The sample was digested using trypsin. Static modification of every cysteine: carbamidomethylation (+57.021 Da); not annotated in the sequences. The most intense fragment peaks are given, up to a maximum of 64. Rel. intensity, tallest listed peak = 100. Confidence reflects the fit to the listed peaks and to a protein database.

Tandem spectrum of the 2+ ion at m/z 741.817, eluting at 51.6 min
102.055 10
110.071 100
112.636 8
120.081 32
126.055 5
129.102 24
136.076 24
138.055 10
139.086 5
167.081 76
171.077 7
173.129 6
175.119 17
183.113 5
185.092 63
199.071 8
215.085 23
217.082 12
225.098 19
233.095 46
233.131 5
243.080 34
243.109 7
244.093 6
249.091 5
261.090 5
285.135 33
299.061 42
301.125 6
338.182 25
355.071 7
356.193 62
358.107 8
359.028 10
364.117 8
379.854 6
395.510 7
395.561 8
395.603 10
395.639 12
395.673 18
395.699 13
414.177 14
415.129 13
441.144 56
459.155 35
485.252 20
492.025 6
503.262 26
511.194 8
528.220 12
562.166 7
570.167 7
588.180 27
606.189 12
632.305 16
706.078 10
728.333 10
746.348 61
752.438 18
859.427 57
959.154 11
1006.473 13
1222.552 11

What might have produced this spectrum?
EMDTM[Oxidation]INEFHSI
Chance of being right: 99%

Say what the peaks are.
{"a1": 102.055, "Imm-H": 110.071, "Imm-F": 120.081, "DT-18 internal": 199.071, "DT internal": 217.082, "HS internal": 225.098, "a2": 233.095, "b2-18": 243.080, "NE internal": 244.093, "TM[Oxidation] internal": 249.091, "b2": 261.090, "FH internal": 285.135, "y3-18": 338.182, "y3": 356.193, "b3-18": 358.107, "DTM[Oxidation] internal": 364.117, "EFH internal": 414.177, "b4-18": 459.155, "y4-18": 485.252, "y4": 503.262, "NEFH internal": 528.220, "b5-18": 606.189, "y5": 632.305, "y6-18": 728.333, "y6": 746.348, "y7": 859.427, "y8": 1006.473, "y10": 1222.552}